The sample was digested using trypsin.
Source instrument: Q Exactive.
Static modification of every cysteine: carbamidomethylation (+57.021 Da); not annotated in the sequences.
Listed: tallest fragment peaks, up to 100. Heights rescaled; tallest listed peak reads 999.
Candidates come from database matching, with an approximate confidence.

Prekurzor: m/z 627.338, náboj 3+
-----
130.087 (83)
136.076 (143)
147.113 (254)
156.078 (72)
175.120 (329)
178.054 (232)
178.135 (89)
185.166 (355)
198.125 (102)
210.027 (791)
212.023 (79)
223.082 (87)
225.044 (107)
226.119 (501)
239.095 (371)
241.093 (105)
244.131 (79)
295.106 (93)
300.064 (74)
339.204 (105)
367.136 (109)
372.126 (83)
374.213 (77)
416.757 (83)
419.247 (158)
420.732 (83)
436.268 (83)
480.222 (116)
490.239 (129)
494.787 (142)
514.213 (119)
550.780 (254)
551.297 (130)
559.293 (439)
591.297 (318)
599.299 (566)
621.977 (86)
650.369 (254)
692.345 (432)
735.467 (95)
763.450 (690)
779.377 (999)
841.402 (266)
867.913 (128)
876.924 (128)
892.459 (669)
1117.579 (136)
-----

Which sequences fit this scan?
LVDKHGIPQLSTGDMLR - high

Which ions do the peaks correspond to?
ion	m/z
y7	779.377
b7	763.450
y8	892.459
PQ internal	226.119
y10++	559.293
y6	692.345
a2	185.166
y1	175.120
y5	591.297
b6	650.369
y10-NH3++	550.780
y3	419.247
b9++	494.787
y10	1117.579
IPQ internal	339.204
PQ-CO internal	198.125
KHGI internal	436.268
DK internal	244.131

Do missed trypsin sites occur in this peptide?
No cut occurred after K4, so the count is 1.

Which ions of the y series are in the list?
y1, y3, y5, y6, y7, y8 and y10.

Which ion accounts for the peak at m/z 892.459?
m/z 892.459 is assigned as y8, that is, the last 8 residues (LSTGDMLR), charge 1+.

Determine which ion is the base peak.
m/z 779.377, ion y7, the last 7 residues (STGDMLR), charge 1+.